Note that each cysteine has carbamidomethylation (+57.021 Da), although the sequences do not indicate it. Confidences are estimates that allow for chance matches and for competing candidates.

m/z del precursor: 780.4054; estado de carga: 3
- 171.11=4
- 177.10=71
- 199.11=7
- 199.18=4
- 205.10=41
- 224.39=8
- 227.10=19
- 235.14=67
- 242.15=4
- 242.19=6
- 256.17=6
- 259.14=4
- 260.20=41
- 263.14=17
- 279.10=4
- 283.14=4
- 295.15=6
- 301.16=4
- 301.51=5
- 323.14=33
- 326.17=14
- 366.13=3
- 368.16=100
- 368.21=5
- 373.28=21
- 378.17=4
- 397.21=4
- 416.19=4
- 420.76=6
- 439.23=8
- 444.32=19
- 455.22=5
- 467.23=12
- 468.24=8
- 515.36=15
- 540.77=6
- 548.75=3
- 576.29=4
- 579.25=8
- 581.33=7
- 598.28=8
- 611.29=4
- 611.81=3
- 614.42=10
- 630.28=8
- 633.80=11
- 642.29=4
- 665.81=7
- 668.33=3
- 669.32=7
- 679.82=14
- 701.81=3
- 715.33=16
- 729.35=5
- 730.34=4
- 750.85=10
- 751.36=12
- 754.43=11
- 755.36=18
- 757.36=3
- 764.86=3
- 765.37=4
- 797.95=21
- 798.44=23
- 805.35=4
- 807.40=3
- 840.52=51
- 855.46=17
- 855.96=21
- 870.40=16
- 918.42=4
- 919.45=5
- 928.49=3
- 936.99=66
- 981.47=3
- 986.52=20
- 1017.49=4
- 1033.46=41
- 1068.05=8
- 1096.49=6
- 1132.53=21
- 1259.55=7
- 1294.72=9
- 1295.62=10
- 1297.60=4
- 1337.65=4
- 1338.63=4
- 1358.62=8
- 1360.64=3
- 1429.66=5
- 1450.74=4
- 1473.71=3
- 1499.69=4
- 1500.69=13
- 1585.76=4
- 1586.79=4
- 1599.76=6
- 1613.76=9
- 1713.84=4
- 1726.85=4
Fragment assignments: 260.20 (y2), 373.28 (y3), 444.32 (y4), 515.36 (y5), 614.42 (y6), 840.52 (y8), 420.76 (y8^2+), 1294.72 (y12), 754.43 (y14^2+), 797.95 (y15^2+), 855.46 (y16^2+), 936.99 (y17^2+), 986.52 (y18^2+), 1068.05 (y19^2+), 205.10 (b2), 368.16 (b3), 467.23 (b4), 1499.69 (b13), 242.19 (y2-18), 928.49 (y17-17^2+), 177.10 (a2), 439.23 (a4), 171.11 (VA internal), 199.11 (PE-28 internal), 227.10 (PE internal), 235.14 (YV-28 internal), 242.15 (VAA internal), 256.17 (AAL internal), 263.14 (YV internal), 279.10 (YD internal), 301.16 (SGR internal), 326.17 (LDP internal), 366.13 (YDS internal), 378.17 (VYD internal), 397.21 (PEVA internal), 416.19 (DSGR internal), 455.22 (PELD internal), 468.24 (PEVAA internal), 581.33 (PEVAAL internal), 798.44 (y15^2+ 13C), 855.96 (y16^2+ 13C)
Putative peptide: GFYVYDSGRPELDPEVAALLK
Match confidence: 99%
Mods: none
Elemental formula: C108H163N25O33
Explained intensity: 64%
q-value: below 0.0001
Neutral mass: 2338.194 Da

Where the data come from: Sample: Streptomyces peucetius subsp. caesius. The sample was digested using trypsin. Which instrument and fragmentation? Q Exactive HF and HCD.